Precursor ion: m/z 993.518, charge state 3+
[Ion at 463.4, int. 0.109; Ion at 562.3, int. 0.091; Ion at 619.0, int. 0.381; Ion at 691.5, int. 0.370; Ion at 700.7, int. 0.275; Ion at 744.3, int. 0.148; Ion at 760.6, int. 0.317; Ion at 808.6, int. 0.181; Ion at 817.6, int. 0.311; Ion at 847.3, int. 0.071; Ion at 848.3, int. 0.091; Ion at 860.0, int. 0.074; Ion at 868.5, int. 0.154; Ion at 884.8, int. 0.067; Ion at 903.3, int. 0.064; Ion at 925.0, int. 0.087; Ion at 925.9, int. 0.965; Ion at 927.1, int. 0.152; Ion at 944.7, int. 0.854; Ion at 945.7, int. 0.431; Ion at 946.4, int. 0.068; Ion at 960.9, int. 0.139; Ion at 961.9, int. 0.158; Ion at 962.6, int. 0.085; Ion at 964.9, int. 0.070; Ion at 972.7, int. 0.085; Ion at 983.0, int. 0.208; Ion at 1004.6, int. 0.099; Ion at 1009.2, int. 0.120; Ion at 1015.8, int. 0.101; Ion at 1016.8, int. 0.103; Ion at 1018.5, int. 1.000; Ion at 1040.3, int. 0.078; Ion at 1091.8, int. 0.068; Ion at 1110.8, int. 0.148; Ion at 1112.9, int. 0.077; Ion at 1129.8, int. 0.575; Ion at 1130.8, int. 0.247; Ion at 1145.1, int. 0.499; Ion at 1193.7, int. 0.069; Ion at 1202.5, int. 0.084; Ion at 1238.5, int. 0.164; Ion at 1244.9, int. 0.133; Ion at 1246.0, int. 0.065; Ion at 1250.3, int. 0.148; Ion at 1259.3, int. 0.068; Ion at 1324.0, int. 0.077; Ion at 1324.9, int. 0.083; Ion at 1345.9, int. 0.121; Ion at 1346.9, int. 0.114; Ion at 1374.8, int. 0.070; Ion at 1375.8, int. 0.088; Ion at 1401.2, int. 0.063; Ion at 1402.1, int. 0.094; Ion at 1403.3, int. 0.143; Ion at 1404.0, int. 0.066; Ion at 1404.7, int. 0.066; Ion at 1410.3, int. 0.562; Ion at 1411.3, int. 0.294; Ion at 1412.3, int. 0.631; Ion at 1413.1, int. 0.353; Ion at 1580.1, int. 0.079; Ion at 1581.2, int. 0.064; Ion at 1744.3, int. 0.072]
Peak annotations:
* 463.4 = y5
* 619.0 = b6++
* 691.5 = b4
* 700.7 = b7++
* 744.3 = b8++
* 760.6 = y8
* 817.6 = b9++
* 925.9 = b11++
* 944.7 = y10
* 945.7 = y10 iso1
* 983.0 = b12++
* 1009.2 = b13-H2O++
* 1015.8 = y11
* 1018.5 = b13++
* 1129.8 = y12
* 1130.8 = y12 iso1
* 1202.5 = y20++ or b17++
* 1244.9 = y13
* 1246.0 = y13 iso1
* 1345.9 = y14
* 1346.9 = y14 iso1
* 1580.1 = y16
* 1581.2 = y16 iso1
Matches: {"(tmtpro)-AEADK(tmtpro)IYSFTDNAPSPSIGGSSR": "99%"}
Modified residues: a TMTpro tag on the N-terminus and a TMTpro tag on K5 | Matched intensity: 55% | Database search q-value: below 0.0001 | From protein: Zinc finger protein 609 (ZNF609, O15014) | Protein positions: 790-812 | Species: Homo sapiens | Neutral mass: 2977.532 Da

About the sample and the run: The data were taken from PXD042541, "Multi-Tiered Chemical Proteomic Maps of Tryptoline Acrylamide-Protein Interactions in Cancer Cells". Sample source (organism): Homo sapiens. The enzyme used for digestion was trypsin. Precursor fragmentation: CID. Low-resolution MS/MS; allow 0.5 m/z on fragment masses.